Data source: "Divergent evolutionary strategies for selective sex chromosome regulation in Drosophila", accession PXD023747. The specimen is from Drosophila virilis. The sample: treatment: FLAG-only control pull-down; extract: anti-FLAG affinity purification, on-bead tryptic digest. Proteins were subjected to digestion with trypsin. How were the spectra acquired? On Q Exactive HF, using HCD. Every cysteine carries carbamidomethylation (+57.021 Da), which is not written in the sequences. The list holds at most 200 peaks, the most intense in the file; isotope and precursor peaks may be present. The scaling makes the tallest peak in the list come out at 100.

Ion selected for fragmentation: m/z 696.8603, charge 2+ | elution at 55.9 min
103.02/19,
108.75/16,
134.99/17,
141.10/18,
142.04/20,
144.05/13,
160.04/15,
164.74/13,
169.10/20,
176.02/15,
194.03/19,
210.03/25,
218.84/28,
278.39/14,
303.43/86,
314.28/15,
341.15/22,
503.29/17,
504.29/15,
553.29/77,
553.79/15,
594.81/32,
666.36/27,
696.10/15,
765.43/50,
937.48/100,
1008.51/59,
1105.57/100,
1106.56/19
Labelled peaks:
666.36,y6
765.43,y7 +V
937.48,y9 +GD
1008.51,y10 +A
1105.57,y11 +P
553.29,y11^2+
594.81,y12-H2O^2+
169.10,b2-H2O
341.15,int PAGD
553.79,y11^2+ isotope
1106.56,y11 isotope
Rank 1: VSTPAGDVYSLAGR (strong, 90%)
Mods: none | Molecular formula: C60H97N17O21 | Monoisotopic mass: 1391.7045 Da | Matched intensity: 58% | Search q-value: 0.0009 | Order taken from the database: V1-T3, G6-D7, Y9-R14